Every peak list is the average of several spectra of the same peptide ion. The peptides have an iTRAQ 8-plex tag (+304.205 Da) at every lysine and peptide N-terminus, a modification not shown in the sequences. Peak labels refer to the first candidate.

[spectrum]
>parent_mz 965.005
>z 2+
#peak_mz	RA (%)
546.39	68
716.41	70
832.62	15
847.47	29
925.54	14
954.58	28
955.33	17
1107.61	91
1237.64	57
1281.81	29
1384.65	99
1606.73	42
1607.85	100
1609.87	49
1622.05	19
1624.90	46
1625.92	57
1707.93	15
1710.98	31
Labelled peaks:
| m/z | ion |
|---|---|
| 1107.61 | y9 |
| 716.41 | y6 |
| 546.39 | b2 |
| 1609.87 | b11-NH3 |
Leading candidate: QLFEFDEVLNSQR [fairly confident, 90%]
Chemical formula: C79[13C]7H133N22[15N]O27; Calculated mass: 1927.9946 Da; From protein: Protein translocase subunit SECA1, chloroplastic (SECA1, Q9SYI0); Protein positions: 790-802; Protein's organism: Arabidopsis thaliana

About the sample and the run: Taxon: Arabidopsis thaliana. Fragment ions were generated by CID. MS2 resolution: low (0.5 m/z tolerance).